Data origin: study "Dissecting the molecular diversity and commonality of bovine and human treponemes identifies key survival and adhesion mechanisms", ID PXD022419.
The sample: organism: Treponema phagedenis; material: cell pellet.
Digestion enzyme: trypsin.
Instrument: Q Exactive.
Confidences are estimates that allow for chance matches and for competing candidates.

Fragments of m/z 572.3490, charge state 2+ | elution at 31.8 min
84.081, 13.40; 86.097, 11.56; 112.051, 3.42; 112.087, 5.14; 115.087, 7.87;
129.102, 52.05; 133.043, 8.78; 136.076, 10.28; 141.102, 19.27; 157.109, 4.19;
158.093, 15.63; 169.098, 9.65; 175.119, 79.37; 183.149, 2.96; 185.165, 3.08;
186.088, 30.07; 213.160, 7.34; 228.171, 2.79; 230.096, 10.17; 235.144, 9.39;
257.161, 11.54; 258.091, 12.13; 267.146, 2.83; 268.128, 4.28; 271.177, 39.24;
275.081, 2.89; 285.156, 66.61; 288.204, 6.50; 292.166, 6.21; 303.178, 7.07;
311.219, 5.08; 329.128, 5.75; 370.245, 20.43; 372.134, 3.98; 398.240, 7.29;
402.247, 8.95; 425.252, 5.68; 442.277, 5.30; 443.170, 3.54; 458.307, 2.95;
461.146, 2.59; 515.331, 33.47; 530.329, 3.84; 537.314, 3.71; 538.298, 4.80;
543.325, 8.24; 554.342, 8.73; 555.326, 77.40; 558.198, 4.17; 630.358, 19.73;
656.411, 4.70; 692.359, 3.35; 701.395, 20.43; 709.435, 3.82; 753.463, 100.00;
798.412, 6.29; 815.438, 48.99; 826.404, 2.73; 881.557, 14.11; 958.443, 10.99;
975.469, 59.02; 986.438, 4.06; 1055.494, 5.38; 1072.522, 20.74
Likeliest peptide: VYKPITPGLR (very high)
Modified residues: none | Molecular formula: C54H90N14O13 | Monoisotopic mass: 1142.6812 Da | Cleavages seen: 7 of 9 | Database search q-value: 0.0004 | Measured neutral mass: 1142.683 Da | Stretches of unproven order: V1-Y2, P7-G8
Fragment assignments: imm. K-17 = 84.081, imm. L/I = 86.097, imm. R-17 = 112.087, imm. Y = 136.076, y1-18 = 157.109, y1-17 = 158.093, y1 = 175.119, a2 = 235.144, y2-17 = 271.177, y2 = 288.204, y4-17 = 425.252, y4 = 442.277, y5 = 543.325, y6 = 656.411, y7 = 753.463, y8 = 881.557